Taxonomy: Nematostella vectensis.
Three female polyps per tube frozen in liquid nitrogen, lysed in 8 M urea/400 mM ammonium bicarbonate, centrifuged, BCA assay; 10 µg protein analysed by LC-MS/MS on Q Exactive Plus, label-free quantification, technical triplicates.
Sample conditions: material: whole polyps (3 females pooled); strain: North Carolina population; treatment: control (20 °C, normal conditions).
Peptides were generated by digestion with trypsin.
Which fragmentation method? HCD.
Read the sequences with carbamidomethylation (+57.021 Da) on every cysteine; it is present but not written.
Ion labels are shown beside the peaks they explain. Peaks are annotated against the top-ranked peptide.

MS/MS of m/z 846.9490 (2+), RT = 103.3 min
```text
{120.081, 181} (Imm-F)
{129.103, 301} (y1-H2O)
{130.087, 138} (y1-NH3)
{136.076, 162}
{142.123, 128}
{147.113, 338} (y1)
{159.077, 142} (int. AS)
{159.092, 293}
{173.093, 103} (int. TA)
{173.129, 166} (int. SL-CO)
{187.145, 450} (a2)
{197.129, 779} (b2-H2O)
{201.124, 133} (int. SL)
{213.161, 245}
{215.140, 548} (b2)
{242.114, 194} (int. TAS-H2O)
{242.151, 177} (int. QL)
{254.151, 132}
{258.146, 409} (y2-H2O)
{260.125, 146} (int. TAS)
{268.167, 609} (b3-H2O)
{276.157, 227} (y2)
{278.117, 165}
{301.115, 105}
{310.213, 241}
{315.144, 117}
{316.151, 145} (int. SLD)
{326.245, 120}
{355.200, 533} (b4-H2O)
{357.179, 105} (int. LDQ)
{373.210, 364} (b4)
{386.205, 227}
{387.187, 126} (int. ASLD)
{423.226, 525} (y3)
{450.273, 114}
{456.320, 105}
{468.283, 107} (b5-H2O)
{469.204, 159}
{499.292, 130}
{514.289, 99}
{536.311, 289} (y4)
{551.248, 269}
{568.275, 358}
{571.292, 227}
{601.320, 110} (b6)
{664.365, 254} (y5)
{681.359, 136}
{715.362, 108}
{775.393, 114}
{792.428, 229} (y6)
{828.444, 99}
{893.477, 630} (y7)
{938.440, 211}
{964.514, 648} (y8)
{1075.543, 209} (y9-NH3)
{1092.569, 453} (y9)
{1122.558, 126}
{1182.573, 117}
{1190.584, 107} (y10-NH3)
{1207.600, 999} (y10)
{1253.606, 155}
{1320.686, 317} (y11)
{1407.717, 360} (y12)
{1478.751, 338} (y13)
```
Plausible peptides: {"ITASLDQATQQLFEK": 0.99}
Modified residues: none | Molecular formula: C74H121N19O26 | Intensity explained: 73% | Bonds covered: 13 of 14 | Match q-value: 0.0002 | Residues whose order the peaks leave open: I1-T2